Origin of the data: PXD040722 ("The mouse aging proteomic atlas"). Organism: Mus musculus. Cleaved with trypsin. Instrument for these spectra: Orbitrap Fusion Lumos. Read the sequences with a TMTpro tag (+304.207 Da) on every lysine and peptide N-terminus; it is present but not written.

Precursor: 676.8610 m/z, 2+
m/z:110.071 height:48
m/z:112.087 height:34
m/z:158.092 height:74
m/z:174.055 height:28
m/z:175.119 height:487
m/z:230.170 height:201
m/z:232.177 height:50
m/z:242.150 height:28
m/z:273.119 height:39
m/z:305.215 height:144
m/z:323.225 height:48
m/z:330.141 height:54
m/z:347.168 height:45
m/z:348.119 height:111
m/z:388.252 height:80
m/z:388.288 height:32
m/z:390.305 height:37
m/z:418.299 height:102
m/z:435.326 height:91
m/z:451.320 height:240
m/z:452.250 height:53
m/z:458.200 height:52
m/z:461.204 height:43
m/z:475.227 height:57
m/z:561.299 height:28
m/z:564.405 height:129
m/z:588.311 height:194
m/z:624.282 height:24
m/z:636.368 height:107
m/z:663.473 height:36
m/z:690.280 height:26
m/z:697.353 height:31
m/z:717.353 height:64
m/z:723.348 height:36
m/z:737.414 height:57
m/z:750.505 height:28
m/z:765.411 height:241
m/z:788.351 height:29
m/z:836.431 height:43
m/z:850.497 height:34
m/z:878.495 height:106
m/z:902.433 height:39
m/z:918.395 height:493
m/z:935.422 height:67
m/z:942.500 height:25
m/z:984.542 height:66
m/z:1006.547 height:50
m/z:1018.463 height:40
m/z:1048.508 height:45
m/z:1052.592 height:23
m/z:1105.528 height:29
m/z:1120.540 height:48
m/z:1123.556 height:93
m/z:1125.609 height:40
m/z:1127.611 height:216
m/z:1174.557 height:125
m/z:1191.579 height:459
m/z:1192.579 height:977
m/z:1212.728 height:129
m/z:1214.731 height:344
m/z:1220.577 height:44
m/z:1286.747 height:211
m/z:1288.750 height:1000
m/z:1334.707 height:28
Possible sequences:
1) LW(+31.99)ELQGDR | 0.90
Theoretical neutral mass: 1351.7057 Da; Precursor error: +1.3 ppm; Intensity explained: 32%; Cleavages seen: 6 of 7; Residues whose order the peaks leave open: G6-D7
Fragment ions:
ion	m/z
y1	175.119
y3	347.168
y4	475.227
y5	588.311
y6	717.353
y7	935.422
b1	418.299
b2	636.368
b3	765.411
b4	878.495
b5	1006.547
y1-NH3	158.092
y2-NH3	273.119
y3-NH3	330.141
y4-NH3	458.200
y7-NH3	918.395
a1	390.305
a3	737.414
a4	850.497
internal-W(+31.99)EL	461.204
Imm-R-NH3	112.087
tag ion	305.215